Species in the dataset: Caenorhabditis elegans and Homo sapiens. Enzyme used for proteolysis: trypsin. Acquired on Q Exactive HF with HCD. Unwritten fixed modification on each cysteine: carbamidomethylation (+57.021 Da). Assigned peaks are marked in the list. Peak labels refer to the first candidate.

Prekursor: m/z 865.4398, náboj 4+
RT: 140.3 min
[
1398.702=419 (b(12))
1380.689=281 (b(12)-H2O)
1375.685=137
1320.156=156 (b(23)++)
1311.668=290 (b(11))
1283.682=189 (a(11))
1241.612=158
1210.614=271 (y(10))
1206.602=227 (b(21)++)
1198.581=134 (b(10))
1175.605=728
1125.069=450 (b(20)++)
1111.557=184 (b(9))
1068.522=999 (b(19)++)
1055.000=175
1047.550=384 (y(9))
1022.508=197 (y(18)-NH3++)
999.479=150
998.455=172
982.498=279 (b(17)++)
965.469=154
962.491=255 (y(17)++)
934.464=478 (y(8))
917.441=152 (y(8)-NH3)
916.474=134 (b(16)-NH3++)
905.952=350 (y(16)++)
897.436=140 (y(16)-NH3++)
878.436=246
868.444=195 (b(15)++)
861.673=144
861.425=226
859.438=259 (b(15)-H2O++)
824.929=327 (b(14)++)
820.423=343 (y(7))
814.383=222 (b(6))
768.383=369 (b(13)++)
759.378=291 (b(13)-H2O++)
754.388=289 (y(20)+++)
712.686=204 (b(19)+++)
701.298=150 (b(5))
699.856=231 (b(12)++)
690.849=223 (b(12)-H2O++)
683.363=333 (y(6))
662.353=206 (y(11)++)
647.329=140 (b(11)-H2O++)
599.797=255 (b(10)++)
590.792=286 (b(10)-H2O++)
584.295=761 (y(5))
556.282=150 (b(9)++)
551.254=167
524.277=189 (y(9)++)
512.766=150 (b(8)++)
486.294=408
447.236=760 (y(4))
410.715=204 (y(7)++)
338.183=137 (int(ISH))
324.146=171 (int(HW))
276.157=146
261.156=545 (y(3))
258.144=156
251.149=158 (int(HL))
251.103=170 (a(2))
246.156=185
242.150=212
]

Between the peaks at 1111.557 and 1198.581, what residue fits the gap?
Spacing 87.024 -> serine (S), residue mass 87.032.

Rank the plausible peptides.
1. DYEHRLPLSSISHLSIDGDLYLNHVHWGGK, probability 99%